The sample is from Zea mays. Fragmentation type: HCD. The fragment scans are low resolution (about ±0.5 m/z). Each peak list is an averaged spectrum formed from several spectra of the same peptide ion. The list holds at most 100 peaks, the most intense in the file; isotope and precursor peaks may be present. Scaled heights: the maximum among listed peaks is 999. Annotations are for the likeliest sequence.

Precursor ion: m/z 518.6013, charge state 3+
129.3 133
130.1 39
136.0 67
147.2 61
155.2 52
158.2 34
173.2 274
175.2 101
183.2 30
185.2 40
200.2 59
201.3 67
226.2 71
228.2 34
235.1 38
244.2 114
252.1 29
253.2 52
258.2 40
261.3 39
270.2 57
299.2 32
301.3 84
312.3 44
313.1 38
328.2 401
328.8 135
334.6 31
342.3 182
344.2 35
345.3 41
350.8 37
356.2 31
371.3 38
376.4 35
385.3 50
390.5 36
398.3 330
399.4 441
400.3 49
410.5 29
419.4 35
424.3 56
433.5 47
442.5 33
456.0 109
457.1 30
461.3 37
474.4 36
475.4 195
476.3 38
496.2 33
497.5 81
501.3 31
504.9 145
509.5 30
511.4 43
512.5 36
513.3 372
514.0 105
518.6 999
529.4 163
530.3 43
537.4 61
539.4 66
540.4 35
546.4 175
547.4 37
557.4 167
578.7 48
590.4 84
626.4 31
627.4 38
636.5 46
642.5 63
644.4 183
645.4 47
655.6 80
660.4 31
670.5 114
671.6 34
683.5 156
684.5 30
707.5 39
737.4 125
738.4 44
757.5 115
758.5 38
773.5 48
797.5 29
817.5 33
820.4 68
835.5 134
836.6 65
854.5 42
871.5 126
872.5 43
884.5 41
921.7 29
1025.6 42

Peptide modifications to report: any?
No modifications to list.

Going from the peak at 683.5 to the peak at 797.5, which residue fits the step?
For a gap of 114.0, the match is asparagine (N), with residue mass 114.0.

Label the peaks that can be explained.
y1 147.2
y2-H2O 226.2
y2 244.2
b2 270.2
y3 301.3
b5^2 342.3
a3 371.3
b6-H2O^2 390.5
y4 398.3
b3 or b6^2 399.4
b7^2 456.0
y9^2 504.9
y5-H2O 511.4
y5 529.4
y5 isotope 530.3
b4 546.4
b4 isotope 547.4
y6-H2O 626.4
y6 644.4
y6 isotope 645.4
b5 683.5
b5 isotope 684.5
y7 757.5
y7 isotope 758.5
b6 797.5
y8-NH3 854.5
y8 871.5
y8 isotope 872.5
b8 1025.6

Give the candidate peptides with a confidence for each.
LREFHNLDMPGPK 0.99

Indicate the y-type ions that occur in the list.
y1, y2, y3, y4, y5, y6, y7, y8 and y9.